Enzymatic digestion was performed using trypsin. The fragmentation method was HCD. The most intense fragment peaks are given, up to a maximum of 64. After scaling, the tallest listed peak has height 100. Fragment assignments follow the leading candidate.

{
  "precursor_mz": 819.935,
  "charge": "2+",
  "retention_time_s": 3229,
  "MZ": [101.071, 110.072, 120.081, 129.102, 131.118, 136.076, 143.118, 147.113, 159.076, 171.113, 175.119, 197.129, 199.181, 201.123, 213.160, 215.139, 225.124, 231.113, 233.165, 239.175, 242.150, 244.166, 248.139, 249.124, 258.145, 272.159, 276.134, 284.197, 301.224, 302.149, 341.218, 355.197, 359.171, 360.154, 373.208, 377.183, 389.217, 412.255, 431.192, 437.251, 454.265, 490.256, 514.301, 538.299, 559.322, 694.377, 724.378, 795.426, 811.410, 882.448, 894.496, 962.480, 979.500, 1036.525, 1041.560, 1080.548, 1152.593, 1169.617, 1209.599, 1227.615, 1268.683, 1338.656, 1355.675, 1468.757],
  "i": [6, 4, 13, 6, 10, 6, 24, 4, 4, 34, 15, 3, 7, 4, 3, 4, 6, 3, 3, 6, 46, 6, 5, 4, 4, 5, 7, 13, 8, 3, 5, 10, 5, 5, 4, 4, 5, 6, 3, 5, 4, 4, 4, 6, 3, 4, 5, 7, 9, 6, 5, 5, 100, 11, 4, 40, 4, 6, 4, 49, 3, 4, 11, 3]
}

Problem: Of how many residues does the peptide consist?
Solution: Length: 14 residues.

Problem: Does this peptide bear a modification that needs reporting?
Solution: No modifications to list.

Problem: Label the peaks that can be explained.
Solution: y1 175.119; y3 437.251; y4 538.299; y5 724.378; y6 811.410; y7 882.448; y8 979.500; y8 2+ 490.256; y9 1080.548; y10 1227.615; y11 1355.675; y12 1468.757; b2 171.113; b3 284.197; b4 412.255; b5 559.322; y8-NH3 962.480; y10-H2O 1209.599; y11-NH3 1338.656; a2 143.118; int. AS 159.076; int. VL 213.160; int. FT-H2O 231.113; int. LQ 242.150; int. QF-CO 248.139; int. FT 249.124; int. QF 276.134; int. VLQ 341.218; int. QFT-H2O 359.171; int. QFT 377.183; int. LQF 389.217; immonium Q 101.071; immonium F 120.081; immonium Y 136.076

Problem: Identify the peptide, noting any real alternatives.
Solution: AVLQFTPASWTYVR [99%]

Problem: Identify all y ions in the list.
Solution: y1, y3, y4, y5, y6, y7, y8, y9, y10, y11 and y12.

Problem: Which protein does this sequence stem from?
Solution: Phosphatidylserine synthase 1 (ptdss1, Q803C9, Danio rerio), residues 263 to 276; it is shared, with other genes numbering 2.

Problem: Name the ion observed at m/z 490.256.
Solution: For m/z 490.256, the assignment is y8 2+: the last 8 residues (PASWTYVR), charge 2+.